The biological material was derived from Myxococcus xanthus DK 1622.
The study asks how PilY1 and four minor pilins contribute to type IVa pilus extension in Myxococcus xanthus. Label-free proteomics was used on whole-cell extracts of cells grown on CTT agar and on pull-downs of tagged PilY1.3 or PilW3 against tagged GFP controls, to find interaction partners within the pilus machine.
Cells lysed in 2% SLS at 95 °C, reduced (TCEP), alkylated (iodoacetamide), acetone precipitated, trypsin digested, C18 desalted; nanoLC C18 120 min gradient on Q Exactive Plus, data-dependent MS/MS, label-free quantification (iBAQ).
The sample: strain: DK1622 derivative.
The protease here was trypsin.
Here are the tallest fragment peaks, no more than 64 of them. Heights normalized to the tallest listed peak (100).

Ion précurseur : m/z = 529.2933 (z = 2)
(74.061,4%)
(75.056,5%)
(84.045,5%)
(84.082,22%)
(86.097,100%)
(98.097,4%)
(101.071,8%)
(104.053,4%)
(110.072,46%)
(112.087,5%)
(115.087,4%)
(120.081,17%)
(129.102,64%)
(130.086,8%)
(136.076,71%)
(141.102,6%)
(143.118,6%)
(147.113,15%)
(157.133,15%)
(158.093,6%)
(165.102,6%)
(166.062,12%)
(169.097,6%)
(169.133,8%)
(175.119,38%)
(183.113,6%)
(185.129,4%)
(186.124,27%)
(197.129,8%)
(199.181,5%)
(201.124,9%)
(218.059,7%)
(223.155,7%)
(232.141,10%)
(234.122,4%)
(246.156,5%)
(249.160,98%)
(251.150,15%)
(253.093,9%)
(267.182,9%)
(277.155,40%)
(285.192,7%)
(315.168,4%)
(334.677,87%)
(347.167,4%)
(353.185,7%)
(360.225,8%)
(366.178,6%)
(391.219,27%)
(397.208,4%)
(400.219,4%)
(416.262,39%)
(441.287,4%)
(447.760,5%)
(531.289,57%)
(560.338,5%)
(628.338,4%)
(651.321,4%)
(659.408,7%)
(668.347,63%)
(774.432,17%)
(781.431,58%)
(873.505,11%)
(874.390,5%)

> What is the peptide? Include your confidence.
- YIIHDAVAR (99%)

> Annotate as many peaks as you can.
imm L/I	86.10
a2	249.16
y6^2+	334.68
imm Y	136.08
y6	668.35
y7	781.43
y5	531.29
imm H	110.07
b2	277.16
y4	416.26
y1	175.12
y7^2+	391.22
IH internal	251.15
HD internal	253.09
IH-28 internal	223.16
IHD internal	366.18
y1-17	158.09
y8^2+	447.76
y2	246.16
imm R-17	112.09
y6-17	651.32
Probable second peptide in the scan: GKVDVTVNVK/2 at m/z 529.81, with y1 147.11, b2 186.12, b3 285.19, y3 360.23, b4 400.22, y5 560.34, y6 659.41, y7 774.43, y8 873.51